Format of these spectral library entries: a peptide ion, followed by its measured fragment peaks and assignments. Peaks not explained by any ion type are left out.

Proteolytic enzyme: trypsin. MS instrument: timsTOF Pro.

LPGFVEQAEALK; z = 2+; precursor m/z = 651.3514
[260.194,562][y2] [302.146,853][internal-PGF]
[460.264,690][y4] [531.316,1308][y5]
[594.810,9999][y11^2+] [643.336,569][b6]
[770.396,1031][y7-H2O] [771.395,1031][y7-NH3]
[771.411,633][b7] [788.401,1636][y7]
[842.440,832][b8] [887.475,4387][y8]
[971.479,1316][b9] [1034.539,704][y9]
[1042.511,1251][b10] [1091.570,3237][y10]
ID confidence: 99%

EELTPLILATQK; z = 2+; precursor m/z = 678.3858
[227.174,373][internal-LI] [231.098,341][a2]
[241.081,261][b2-H2O] [259.091,424][b2]
[324.227,331][internal-PLI] [344.177,236][a3]
[372.173,459][b3] [376.217,1640][y3]
[442.277,1064][y8^2+] [447.251,946][y4]
[455.210,2090][b4-H2O] [473.217,1465][b4]
[483.794,452][y9-H2O^2+] [492.803,1083][y9^2+]
[508.342,596][internal-PLILA] [540.347,430][y10-H2O^2+]
[560.338,2001][y5] [570.274,385][b5]
[605.363,280][y11-NH3^2+] [609.389,879][internal-PLILAT]
[656.405,258][y6-NH3] [669.883,242][precursor-NH3^2+]
[673.419,1532][y6] [683.368,561][b6]
[786.500,978][y7] [865.534,1198][y8-H2O]
[883.552,9999][y8] [891.508,283][b8-H2O]
[962.540,360][b9-H2O] [984.597,2224][y9]
ID confidence: 99%